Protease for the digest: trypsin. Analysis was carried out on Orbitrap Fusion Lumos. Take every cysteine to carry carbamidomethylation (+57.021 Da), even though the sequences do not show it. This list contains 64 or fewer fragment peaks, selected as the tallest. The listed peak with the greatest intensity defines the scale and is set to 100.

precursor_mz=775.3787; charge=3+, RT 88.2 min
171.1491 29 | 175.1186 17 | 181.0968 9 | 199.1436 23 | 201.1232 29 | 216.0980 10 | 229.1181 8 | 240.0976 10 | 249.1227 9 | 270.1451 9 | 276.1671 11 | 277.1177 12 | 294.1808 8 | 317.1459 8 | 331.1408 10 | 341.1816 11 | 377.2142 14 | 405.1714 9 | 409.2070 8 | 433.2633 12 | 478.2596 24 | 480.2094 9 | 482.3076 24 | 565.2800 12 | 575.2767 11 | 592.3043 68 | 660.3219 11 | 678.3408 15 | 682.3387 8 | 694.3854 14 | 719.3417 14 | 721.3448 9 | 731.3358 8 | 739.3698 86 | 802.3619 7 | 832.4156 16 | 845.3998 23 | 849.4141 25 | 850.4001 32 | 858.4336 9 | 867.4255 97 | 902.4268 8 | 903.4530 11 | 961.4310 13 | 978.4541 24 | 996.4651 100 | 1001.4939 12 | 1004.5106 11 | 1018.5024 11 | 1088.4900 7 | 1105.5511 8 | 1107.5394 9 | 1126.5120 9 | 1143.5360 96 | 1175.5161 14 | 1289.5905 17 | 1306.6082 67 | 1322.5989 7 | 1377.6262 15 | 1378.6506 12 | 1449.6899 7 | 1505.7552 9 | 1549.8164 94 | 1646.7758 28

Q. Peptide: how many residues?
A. The peptide has 20 residues.

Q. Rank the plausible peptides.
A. VVYTNTPTAAYFEQFNTTTR
Reliability: confident

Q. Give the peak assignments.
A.
y1 175.1186
y2 276.1671
y3 377.2142
y4 478.2596
y5 592.3043
y6 739.3698
y7 867.4255
y8 996.4651
y9 1143.5360
y10 1306.6082
y11 1377.6262
y14 1646.7758
b2 199.1436
b6 678.3408
b10 1018.5024
y5-17 575.2767
y7-18 849.4141
y7-17 850.4001
y8-18 978.4541
y9-17 1126.5120
y10-17 1289.5905
b8-18 858.4336
b10-17 1001.4939
a2 171.1491
int. TN 216.0980
int. FE-28 249.1227
int. PTA 270.1451
int. FE 277.1177
int. TNT 317.1459
int. PTAA 341.1816
int. YTNT 480.2094

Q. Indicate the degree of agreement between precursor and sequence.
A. Taking 775.3780 as the calculated m/z, the error equals +0.9 ppm.

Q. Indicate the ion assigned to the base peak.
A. At m/z 996.4651 the ion is y8, which denotes the last 8 residues (EQFNTTTR), charge 1+.